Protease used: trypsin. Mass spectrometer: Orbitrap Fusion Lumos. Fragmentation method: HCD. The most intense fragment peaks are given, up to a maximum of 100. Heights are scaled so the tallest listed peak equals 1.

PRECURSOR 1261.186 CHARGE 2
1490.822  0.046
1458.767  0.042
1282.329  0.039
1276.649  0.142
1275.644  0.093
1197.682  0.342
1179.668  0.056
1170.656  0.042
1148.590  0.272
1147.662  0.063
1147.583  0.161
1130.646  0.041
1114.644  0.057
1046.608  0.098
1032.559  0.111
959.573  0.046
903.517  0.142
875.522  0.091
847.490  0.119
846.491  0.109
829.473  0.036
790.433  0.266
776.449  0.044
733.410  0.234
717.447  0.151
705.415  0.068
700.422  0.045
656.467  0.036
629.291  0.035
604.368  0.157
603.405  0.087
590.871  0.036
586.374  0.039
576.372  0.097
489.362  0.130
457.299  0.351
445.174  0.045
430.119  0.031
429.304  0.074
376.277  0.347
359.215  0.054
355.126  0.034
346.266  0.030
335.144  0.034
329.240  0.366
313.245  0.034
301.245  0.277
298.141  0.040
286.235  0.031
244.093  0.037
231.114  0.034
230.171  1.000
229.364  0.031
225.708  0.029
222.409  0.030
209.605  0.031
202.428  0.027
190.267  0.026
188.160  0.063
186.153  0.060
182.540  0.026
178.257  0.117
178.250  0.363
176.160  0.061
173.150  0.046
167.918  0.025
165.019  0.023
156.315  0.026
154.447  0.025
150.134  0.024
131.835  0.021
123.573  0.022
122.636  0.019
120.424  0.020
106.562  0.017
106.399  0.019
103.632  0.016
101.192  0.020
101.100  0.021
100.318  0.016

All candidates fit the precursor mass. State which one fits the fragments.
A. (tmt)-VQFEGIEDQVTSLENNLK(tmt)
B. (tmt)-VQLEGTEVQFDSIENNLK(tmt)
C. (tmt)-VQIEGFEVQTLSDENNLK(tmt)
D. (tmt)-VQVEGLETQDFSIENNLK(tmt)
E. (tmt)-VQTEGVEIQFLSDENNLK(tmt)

Select A ((tmt)-VQFEGIEDQVTSLENNLK(tmt)). Matched ions (b and y): 17 for A, 9 for B, 9 for C, 9 for D and 7 for E.

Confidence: 0.99
Assigned peaks: 376.28 [y1], 489.36 [y2], 603.41 [y3], 717.45 [y4], 846.49 [y5], 959.57 [y6], 1046.61 [y7], 1147.66 [y8], 329.24 [b1], 457.30 [b2], 604.37 [b3], 733.41 [b4], 790.43 [b5], 903.52 [b6], 1032.56 [b7], 1147.58 [b8], 1275.64 [b9], 586.37 [y3-NH3], 700.42 [y4-NH3], 829.47 [y5-NH3], 301.25 [a1], 429.30 [a2], 576.37 [a3], 705.42 [a4], 875.52 [a6], 244.09 [DQ internal], 230.17 [tag ion], 1276.65 [b9 M+1]